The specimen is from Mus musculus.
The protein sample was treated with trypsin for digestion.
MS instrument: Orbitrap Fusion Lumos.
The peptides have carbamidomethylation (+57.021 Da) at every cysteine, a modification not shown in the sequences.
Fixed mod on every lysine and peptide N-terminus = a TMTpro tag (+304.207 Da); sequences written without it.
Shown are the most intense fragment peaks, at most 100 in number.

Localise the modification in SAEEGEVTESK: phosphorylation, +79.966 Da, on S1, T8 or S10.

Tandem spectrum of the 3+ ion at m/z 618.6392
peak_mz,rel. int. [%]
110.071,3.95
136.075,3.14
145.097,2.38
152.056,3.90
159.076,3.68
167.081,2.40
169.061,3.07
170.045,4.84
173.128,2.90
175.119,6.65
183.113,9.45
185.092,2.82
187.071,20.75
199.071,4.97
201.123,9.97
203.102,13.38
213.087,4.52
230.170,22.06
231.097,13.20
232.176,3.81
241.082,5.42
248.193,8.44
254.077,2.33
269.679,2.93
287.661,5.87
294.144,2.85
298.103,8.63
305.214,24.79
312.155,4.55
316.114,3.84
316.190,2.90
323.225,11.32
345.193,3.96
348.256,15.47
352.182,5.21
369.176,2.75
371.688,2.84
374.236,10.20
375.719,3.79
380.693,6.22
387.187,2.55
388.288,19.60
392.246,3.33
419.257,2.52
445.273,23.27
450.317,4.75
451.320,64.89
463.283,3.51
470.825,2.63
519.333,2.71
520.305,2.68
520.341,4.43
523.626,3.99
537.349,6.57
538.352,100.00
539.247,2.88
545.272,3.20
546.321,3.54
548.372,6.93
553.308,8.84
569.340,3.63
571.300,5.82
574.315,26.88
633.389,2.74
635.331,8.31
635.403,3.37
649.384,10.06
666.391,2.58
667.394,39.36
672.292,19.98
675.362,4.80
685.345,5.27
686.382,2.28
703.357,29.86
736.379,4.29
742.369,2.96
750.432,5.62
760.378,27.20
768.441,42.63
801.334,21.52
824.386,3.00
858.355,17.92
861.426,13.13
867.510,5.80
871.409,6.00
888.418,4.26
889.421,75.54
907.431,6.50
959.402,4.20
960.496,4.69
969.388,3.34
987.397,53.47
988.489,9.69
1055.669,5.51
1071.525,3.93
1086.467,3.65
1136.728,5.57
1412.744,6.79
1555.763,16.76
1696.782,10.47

The site turns out to be S1: S[Phospho]AEEGEVTESK. Placement on S1 fits y4 at 768.441, b4 at 801.334 and b6 at 987.397; placement on T8 does not. It is S1, and not S10, that fits y2 at 538.352, y4 at 768.441 and b6 at 987.397.

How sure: confident, 99%
Fragment ions:
451.320 → y1
538.352 → y2
269.679 → y2++
667.394 → y3
768.441 → y4
867.510 → y5
672.292 → b3
801.334 → b4
858.355 → b5
987.397 → b6
1086.467 → b7
520.341 → y2-H2O
649.384 → y3-H2O
750.432 → y4-H2O
375.719 → y4-H2O++
445.273 → b2-H3PO4
574.315 → b3-H3PO4
703.357 → b4-H3PO4
760.378 → b5-H3PO4
889.421 → b6-H3PO4
969.388 → b6-H2O
988.489 → b7-H3PO4
959.402 → a6
159.076 → internal-EG-CO
169.061 → internal-EG-H2O
173.128 → internal-VT-CO
183.113 → internal-VT-H2O
187.071 → internal-EG
201.123 → internal-VT
203.102 → internal-TE-CO
213.087 → internal-TE-H2O
231.097 → internal-TE
298.103 → internal-EEG-H2O
316.114 → internal-EEG
387.187 → internal-GEVT
305.214 → tag ion